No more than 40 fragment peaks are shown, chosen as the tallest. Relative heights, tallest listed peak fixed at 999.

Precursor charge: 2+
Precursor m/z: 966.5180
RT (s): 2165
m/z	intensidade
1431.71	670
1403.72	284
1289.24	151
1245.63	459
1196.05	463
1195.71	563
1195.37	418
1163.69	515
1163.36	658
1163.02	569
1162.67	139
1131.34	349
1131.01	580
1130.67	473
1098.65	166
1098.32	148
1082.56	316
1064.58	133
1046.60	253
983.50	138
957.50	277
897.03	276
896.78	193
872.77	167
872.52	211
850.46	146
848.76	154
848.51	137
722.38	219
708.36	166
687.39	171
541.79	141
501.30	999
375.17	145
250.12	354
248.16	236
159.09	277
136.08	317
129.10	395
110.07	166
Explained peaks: 248.16 is y2 +TK | 501.30 is y5 +PGV | 687.39 is y6 +W | 983.50 is b9 | 1082.56 is b10 +V | 541.79 is b10(2+) | 1245.63 is b11 +Y | 1431.71 is b12 +W | 129.10 is y1-H2O | 1403.72 is a12 | 957.50 is precursor-H2O(2+) | 136.08 is Y immonium | 159.09 is W immonium
What it could be:
  EGGIREPMIVYWPGVTK 90%
Mods: none
Precursor error: +12.4 ppm
Intensity explained: 37%
Backbone bonds with an ion: 5 of 16
From protein: Sulfatase (Amuc_1755, B2UML7)
Protein positions: 385-401
Organism: Akkermansia muciniphila
Observed mass: 1931.021 Da

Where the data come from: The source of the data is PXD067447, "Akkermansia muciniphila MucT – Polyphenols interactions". Origin (species): Akkermansia muciniphila ATCC BAA-835. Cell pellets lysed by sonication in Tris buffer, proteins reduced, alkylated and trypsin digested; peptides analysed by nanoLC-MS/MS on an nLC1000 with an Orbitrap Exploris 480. Experimental condition: strain: MucT (ATCC BAA-835); material: cells; medium: basal medium; treatment: vehicle control; time: 12 h. The enzyme used for digestion was trypsin. Instrument used: Orbitrap Exploris 480. Fragmentation used: HCD.